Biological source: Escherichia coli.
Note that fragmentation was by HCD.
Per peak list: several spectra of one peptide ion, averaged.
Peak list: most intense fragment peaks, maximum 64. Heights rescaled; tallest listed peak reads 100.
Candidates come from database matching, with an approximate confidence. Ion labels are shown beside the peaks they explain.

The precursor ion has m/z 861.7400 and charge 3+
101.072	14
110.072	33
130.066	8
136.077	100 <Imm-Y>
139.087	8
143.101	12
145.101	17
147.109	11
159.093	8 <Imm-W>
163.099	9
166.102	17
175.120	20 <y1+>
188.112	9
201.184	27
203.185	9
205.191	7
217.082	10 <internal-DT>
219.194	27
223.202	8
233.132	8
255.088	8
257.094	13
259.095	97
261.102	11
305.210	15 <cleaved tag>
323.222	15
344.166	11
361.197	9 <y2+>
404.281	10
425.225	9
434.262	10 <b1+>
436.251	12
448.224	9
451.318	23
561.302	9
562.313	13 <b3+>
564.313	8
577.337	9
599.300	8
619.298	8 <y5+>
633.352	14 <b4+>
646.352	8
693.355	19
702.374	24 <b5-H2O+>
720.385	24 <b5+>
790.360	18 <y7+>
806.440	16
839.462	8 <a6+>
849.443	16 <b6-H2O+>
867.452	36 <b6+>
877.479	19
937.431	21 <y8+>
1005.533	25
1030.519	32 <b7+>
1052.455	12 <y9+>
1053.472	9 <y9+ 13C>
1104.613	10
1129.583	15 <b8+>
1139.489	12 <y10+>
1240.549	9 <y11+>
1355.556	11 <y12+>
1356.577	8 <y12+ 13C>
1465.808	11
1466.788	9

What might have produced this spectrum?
{"[iTRAQ8plex]-EGAASFYVVDTSDFGNSGNWR": "near certain"}

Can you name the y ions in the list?
y1, y2, y5, y7, y8, y9, y10, y11 and y12.

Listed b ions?
b1, b3, b4, b5, b6, b7 and b8.